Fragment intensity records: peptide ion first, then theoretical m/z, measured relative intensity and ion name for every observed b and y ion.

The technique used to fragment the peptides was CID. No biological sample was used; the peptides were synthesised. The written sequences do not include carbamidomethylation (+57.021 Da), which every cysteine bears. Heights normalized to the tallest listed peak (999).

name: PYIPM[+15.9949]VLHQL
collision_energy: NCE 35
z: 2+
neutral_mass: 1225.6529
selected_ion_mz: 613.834
peaks:
  260.1605: 17  # y2
  261.1234: 430  # b2
  305.1896: 1  # y5 2+
  374.2074: 252  # b3
  378.7073: 1  # y6 2+
  397.2194: 56  # y3
  427.2336: 40  # y7 2+
  471.2602: 6  # b4
  483.7757: 61  # y8 2+
  484.2571: 24  # b8 2+
  510.3035: 31  # y4
  548.2864: 103  # b9 2+
  565.3074: 2  # y9 2+
  618.2956: 1  # b5
  717.3640: 26  # b6
  756.4073: 12  # y6
  830.4481: 47  # b7
  853.4600: 999  # y7
  966.5441: 135  # y8
  967.5070: 89  # b8
  1095.5656: 1  # b9
  1129.6074: 14  # y9

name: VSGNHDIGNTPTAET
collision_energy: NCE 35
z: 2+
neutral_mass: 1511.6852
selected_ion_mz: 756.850
peaks:
  244.1292: 1  # b3
  249.1081: 9  # y2
  320.1452: 10  # y3
  358.1721: 4  # b4
  421.1929: 9  # y4
  495.2310: 29  # b5
  498.2307: 8  # b10 2+
  518.2457: 348  # y5
  578.2675: 2  # y11 2+
  597.2809: 50  # b12 2+
  610.2579: 78  # b6
  619.2933: 241  # y6
  632.7994: 160  # b13 2+
  663.7997: 46  # y13 2+
  697.3207: 999  # b14 2+
  707.3157: 34  # y14 2+
  723.3420: 222  # b7
  733.3363: 16  # y7
  780.3635: 38  # b8
  790.3577: 89  # y8
  894.4064: 278  # b9
  903.4418: 39  # y9
  995.4541: 547  # b10
  1018.4688: 9  # y10
  1092.5068: 40  # b11
  1155.5277: 13  # y11
  1193.5546: 51  # b12
  1264.5917: 93  # b13
  1269.5706: 1  # y12
  1326.5920: 2  # y13
  1393.6343: 1  # b14
  1413.6240: 1  # y14

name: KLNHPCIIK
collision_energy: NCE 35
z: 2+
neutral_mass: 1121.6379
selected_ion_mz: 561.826
peaks:
  242.1863: 115  # b2
  247.1477: 23  # b4 2+
  260.1969: 179  # y2
  356.2292: 124  # b3
  373.2809: 101  # y3
  384.2153: 48  # y6 2+
  432.2314: 636  # b7 2+
  441.2367: 207  # y7 2+
  488.7735: 573  # b8 2+
  493.2881: 496  # b4
  497.7787: 961  # y8 2+
  533.3116: 815  # y4
  590.3409: 104  # b5
  630.3643: 999  # y5
  750.3716: 210  # b6
  767.4233: 262  # y6
  863.4556: 544  # b7
  881.4662: 348  # y7
  976.5397: 747  # b8
  994.5502: 374  # y8

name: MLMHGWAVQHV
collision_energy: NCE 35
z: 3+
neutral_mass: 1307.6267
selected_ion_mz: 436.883
peaks:
  128.0762: 3  # y2 2+
  192.1055: 11  # y3 2+
  241.6397: 34  # y4 2+
  245.1318: 96  # b2
  255.1452: 28  # y2
  257.1193: 12  # b4 2+
  277.1583: 27  # y5 2+
  285.6300: 36  # b5 2+
  370.1979: 44  # y6 2+
  376.1723: 27  # b3
  383.2037: 55  # y3
  398.7086: 57  # y7 2+
  414.1882: 168  # b7 2+
  467.2381: 88  # y8 2+
  482.2722: 101  # y4
  513.2312: 23  # b4
  532.7584: 999  # y9 2+
  553.3093: 123  # y5
  570.2527: 37  # b5
  589.3004: 564  # y10 2+
  596.2811: 112  # b10 2+
  739.3886: 8  # y6
  756.3320: 86  # b6
  796.4100: 28  # y7
  827.3691: 20  # b7
  926.4375: 2  # b8
  933.4689: 5  # y8
  1054.4961: 1  # b9
  1064.5094: 3  # y9

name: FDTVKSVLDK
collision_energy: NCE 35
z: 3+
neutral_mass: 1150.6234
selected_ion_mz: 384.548
peaks:
  147.1128: 80  # y1
  188.1155: 16  # y3 2+
  237.6497: 34  # y4 2+
  262.1397: 51  # y2
  263.1026: 410  # b2
  281.1658: 78  # y5 2+
  296.1605: 56  # b5 2+
  339.6765: 102  # b6 2+
  345.2133: 130  # y6 2+
  364.1503: 87  # b3
  375.2238: 724  # y3
  389.2107: 2  # b7 2+
  394.7475: 116  # y7 2+
  445.2713: 999  # y8 2+
  445.7527: 698  # b8 2+
  463.2187: 90  # b4
  474.2922: 69  # y4
  502.7848: 473  # y9 2+
  503.2662: 618  # b9 2+
  561.3243: 171  # y5
  591.3137: 30  # b5
  678.3457: 16  # b6
  689.4192: 46  # y6
  777.4141: 3  # b7

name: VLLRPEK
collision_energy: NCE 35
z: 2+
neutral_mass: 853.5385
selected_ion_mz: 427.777
peaks:
  147.1128: 60  # y1
  213.1598: 251  # b2
  241.6761: 1  # b4 2+
  265.1583: 1  # y4 2+
  276.1554: 6  # y2
  290.2025: 1  # b5 2+
  321.7003: 96  # y5 2+
  326.2438: 13  # b3
  354.7238: 2  # b6 2+
  373.2082: 121  # y3
  378.2423: 379  # y6 2+
  482.3449: 136  # b4
  529.3093: 179  # y4
  579.3977: 9  # b5
  642.3933: 999  # y5
  708.4403: 274  # b6
  755.4774: 169  # y6

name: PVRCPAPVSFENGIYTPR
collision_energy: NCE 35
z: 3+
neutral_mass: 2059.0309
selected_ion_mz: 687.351
peaks:
  197.1284: 11  # b2
  257.1338: 25  # b4 2+
  272.1717: 258  # y2
  305.6601: 5  # b5 2+
  325.1870: 36  # y5 2+
  341.1787: 125  # b6 2+
  353.2296: 84  # b3
  373.2194: 353  # y3
  389.7051: 271  # b7 2+
  439.2393: 358  # b8 2+
  475.2405: 60  # y8 2+
  482.7553: 192  # b9 2+
  513.2602: 118  # b4
  536.2827: 999  # y4
  548.7747: 158  # y9 2+
  556.2895: 282  # b10 2+
  592.2908: 107  # y10 2+
  610.3130: 48  # b5
  620.8108: 726  # b11 2+
  649.3668: 252  # y5
  677.8323: 666  # b12 2+
  681.3501: 440  # b6
  690.3513: 2  # y12 2+
  706.3430: 422  # b13 2+
  706.3882: 422  # y6
  725.8699: 10  # y13 2+
  762.8850: 602  # b14 2+
  774.3963: 58  # y14 2+
  778.4028: 29  # b7
  820.4312: 538  # y7
  844.4167: 519  # b15 2+
  854.4116: 74  # y15 2+
  877.4713: 336  # b8
  894.9406: 399  # b16 2+
  932.4622: 182  # y16 2+
  943.4669: 36  # b17 2+
  949.4738: 248  # y8
  964.5033: 101  # b9
  981.9963: 67  # y17 2+
  1096.5422: 105  # y9
  1111.5717: 47  # b10
  1183.5742: 214  # y10
  1240.6143: 29  # b11
  1282.6426: 19  # y11
  1379.6954: 41  # y12
  1411.6787: 2  # b13

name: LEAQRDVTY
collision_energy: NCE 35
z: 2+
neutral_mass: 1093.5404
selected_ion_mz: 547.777
peaks:
  182.0812: 237  # y1
  243.1339: 284  # b2
  283.1288: 629  # y2
  299.6690: 1  # b5 2+
  314.1711: 52  # b3
  327.1663: 5  # y5 2+
  357.1825: 22  # b6 2+
  382.1973: 26  # y3
  391.1956: 1  # y6 2+
  406.7167: 54  # b7 2+
  426.7141: 78  # y7 2+
  442.2296: 31  # b4
  457.2405: 729  # b8 2+
  491.2354: 18  # y8 2+
  497.2242: 24  # y4
  598.3307: 85  # b5
  653.3253: 142  # y5
  713.3577: 75  # b6
  781.3839: 99  # y6
  812.4261: 999  # b7
  852.4210: 657  # y7
  913.4738: 519  # b8
  981.4636: 35  # y8

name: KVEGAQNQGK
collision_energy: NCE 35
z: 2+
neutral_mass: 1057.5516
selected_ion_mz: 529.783
peaks:
  228.1707: 124  # b2
  243.1396: 95  # b5 2+
  323.1694: 102  # y6 2+
  357.2133: 257  # b3
  364.1903: 47  # b7 2+
  414.2347: 48  # b4
  416.2014: 108  # y8 2+
  446.2358: 233  # y4
  465.7356: 114  # y9 2+
  485.2718: 164  # b5
  574.2944: 158  # y5
  645.3315: 69  # y6
  702.3529: 696  # y7
  727.3734: 128  # b7
  831.3955: 999  # y8
  930.4639: 333  # y9